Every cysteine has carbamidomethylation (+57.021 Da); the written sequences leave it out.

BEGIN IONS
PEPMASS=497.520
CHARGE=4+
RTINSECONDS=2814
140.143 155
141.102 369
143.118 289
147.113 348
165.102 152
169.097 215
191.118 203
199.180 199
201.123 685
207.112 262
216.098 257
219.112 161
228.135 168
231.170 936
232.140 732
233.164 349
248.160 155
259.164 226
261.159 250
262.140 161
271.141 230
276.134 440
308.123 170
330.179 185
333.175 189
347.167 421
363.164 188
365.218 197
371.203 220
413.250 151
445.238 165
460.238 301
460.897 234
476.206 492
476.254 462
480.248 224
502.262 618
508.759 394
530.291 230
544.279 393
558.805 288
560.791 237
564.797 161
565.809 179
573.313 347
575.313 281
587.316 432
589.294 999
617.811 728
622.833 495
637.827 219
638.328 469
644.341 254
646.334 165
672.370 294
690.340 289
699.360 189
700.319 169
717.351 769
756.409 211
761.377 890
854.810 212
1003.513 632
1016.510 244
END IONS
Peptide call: ISFQPAVAGIK(+114.04)ADK(+114.04)ADK
Estimated probability: 90%
PTMs: a diglycine remnant of ubiquitin on K11 and a diglycine remnant of ubiquitin on K14
Calculated mass: 1986.0534 Da
Matched intensity: 35%
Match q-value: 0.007
Organism: Mus musculus
Measured neutral mass: 1986.051 Da
Peak labels: 147.113 y1; 201.123 b2; 228.135 VAG internal; 262.140 y2; 330.179 b3-H2O; 333.175 y3; 363.164 SFQ internal; 413.250 GIK(+114.04) internal; 476.254 b4; 502.262 y7^2+; 558.805 y8^2+; 573.313 b5; 575.313 y4; 587.316 y9^2+; 622.833 y10^2+; 644.341 b6; 672.370 y11^2+; 690.340 y5; 756.409 y13^2+; 761.377 y6; 1003.513 y7

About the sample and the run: Derived from Mus musculus. Experimental condition: material: macrophages; treatment: lipopolysaccharide; extract: K-ε-GG ubiquitin remnant peptide enrichment. Digestion protease: trypsin. Instrument: Q Exactive, HCD.